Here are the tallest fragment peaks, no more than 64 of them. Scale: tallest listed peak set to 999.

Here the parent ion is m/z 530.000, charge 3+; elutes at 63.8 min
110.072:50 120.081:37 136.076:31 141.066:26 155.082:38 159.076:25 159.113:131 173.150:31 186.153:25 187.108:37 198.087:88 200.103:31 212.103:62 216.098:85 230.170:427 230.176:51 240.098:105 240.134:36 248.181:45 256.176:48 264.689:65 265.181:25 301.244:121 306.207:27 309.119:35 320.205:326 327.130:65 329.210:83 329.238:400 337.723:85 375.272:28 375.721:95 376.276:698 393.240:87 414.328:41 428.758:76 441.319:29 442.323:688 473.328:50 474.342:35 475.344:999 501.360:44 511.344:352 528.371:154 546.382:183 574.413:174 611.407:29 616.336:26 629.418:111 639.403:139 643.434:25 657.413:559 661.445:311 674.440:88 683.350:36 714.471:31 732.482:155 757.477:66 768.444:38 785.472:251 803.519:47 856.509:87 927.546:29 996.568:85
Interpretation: [TMT6plex]-VLSQQAASVVK[TMT6plex]
Reliability: very high
Modifications: a TMT 6/10/11-plex tag on the N-terminus and a TMT 6/10/11-plex tag on K11 | Calculated mass: 1586.9761 Da | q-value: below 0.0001 | Protein: Adenylosuccinate lyase (ADSL, P30566) | Residues: 405-415
Marked peaks: 141.066 int(AS-H2O), 159.076 int(AS), 159.113 int(SV-CO), 187.108 int(SV), 198.087 int(SQ-H2O), 200.103 int(QA), 216.098 int(SQ), 230.170 whole tag, 301.244 a1, 329.238 b1, 376.276 y1, 414.328 a2, 442.323 b2, 475.344 y2, 501.360 a3, 511.344 b3-H2O, 574.413 y3, 629.418 a4, 639.403 b4-H2O, 643.434 y4-H2O, 657.413 b4, 661.445 y4, 714.471 y5-H2O, 732.482 y5, 757.477 a5, 768.444 b5-NH3, 785.472 b5, 803.519 y6, 856.509 b6, 927.546 b7, 996.568 b8-H2O

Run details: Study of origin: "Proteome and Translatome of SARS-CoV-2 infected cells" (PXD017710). The sample analysed here came from Homo sapiens. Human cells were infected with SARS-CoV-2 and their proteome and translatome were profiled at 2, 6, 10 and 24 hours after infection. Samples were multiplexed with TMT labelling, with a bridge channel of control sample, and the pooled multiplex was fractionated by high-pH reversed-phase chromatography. Recorded for this sample: run type: fraction series; material: cells; fraction: 6. Peptides were generated by digestion with trypsin. These are HCD spectra acquired on Q Exactive HF.